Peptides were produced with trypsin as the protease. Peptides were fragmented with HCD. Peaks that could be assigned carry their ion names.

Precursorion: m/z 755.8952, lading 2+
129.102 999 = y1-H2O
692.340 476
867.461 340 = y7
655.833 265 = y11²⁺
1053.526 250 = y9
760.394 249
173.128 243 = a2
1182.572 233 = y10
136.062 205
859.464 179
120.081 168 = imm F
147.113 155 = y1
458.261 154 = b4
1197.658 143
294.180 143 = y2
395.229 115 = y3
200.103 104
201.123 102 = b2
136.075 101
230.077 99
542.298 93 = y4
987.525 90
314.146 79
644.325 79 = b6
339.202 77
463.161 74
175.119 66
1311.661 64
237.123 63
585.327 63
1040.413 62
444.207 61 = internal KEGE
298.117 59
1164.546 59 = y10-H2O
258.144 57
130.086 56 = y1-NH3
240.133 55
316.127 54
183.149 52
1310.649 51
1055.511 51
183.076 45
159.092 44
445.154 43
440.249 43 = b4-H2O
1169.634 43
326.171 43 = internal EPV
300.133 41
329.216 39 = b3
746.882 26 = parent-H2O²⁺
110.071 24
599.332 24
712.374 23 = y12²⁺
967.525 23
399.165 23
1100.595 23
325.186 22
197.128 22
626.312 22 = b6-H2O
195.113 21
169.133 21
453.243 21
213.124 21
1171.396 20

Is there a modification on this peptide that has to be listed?
Negative.

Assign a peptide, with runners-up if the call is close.
  SLKEGEPVEFTFK [very high, 99%]

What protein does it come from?
Protein lin-28 homolog B (LIN28B, Q6ZN17), residues 76 to 88.